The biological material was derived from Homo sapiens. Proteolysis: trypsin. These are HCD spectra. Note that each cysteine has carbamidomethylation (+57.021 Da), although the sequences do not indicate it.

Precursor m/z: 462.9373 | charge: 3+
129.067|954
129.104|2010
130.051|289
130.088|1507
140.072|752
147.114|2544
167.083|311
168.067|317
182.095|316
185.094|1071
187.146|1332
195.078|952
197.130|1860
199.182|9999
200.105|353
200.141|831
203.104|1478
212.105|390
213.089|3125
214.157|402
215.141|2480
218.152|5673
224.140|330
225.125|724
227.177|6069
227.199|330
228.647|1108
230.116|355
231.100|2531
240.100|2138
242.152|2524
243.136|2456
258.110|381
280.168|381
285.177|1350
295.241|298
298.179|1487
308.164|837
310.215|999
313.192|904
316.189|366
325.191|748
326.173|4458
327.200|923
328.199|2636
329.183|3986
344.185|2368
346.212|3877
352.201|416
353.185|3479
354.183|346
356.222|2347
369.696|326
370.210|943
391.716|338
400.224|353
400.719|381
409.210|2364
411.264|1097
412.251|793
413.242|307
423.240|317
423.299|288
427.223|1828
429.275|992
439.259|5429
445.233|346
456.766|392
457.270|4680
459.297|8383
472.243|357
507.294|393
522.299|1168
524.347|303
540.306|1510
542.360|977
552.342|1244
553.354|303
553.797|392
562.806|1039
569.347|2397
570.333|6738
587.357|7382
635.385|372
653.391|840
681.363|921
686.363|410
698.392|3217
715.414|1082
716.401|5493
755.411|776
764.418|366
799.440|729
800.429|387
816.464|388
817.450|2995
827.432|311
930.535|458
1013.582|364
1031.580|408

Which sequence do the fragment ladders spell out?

Precursor record: m/z 462.9373 | charge 3+ | neutral mass 1385.790 Da.

From a start of water plus a proton (19.018), the y ions read from the C-terminal end:
y1 147.114: +128.096 = K
y2 218.152: +71.038 = A
y3 346.212: +128.060 = Q
y4 459.297: +113.085 = L/I
y5 587.357: +128.060 = Q
y6 716.401: +129.044 = maybe E
y7 817.450: +101.049 = T
y8 930.535: +113.085 = L/I
y9 1031.580: +101.045 = T
From the last y ion to the intact peptide (MH+): 355.22 = a stretch of undetermined residues

b-ion ladder, read starting at the N-terminus, from a single proton (1.007):
b2 227.177: +226.170 = maybe L/I + L/I
b3 356.222: +129.045 = E
b4 457.270: +101.048 = T

These singly charged ions give only part of the sequence: [226.170 Da]ETLT[129.044 Da]QLQAK. Read L as L or I.

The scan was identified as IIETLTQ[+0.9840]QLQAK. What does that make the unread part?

226.170: II, 226.168 by calculation
129.044: Q[+0.9840], 129.043 by calculation
Its calculated mass is 1385.777 Da, and the precursor gives 1385.790.

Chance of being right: 99%
Peak annotations:
* 129.104 = y(1)-H2O
* 130.088 = y(1)-NH3
* 147.114 = y(1)
* 187.146 = int. TL-CO
* 197.130 = int. TL-H2O
* 199.182 = a(2)
* 200.105 = int. QA
* 200.141 = y(2)-H2O
* 203.104 = int. ET-CO
* 213.089 = int. ET-H2O
* 214.157 = int. QL-CO
* 215.141 = int. TL
* 218.152 = y(2)
* 225.125 = int. IE-H2O
* 227.177 = b(2)
* 230.116 = int. Q[+0.9840]Q-CO
* 231.100 = int. ET
* 242.152 = int. QL
* 243.136 = int. IE
* 258.110 = int. Q[+0.9840]Q
* 298.179 = int. TLT-H2O
* 313.192 = int. LQA
* 316.189 = int. TLT
* 326.173 = int. IET-H2O
* 328.199 = y(3)-H2O
* 329.183 = y(3)-NH3
* 344.185 = int. IET
* 346.212 = y(3)
* 356.222 = b(3)
* 370.210 = int. QLQ
* 400.224 = y(7)-H2O(2+)
* 400.719 = y(7)-NH3(2+)
* 429.275 = a(4)
* 439.259 = b(4)-H2O
* 445.233 = int. ETLT
* 456.766 = y(8)-H2O(2+)
* 457.270 = b(4)
* 459.297 = y(4)
* 472.243 = int. LTQ[+0.9840]Q
* 507.294 = y(9)-H2O(2+)
* 552.342 = b(5)-H2O
* 570.333 = y(5)-NH3
* 587.357 = y(5)
* 653.391 = b(6)-H2O
* 716.401 = y(6)
* 799.440 = y(7)-H2O
* 800.429 = y(7)-NH3
* 817.450 = y(7)
* 930.535 = y(8)
* 1013.582 = y(9)-H2O
* 1031.580 = y(9)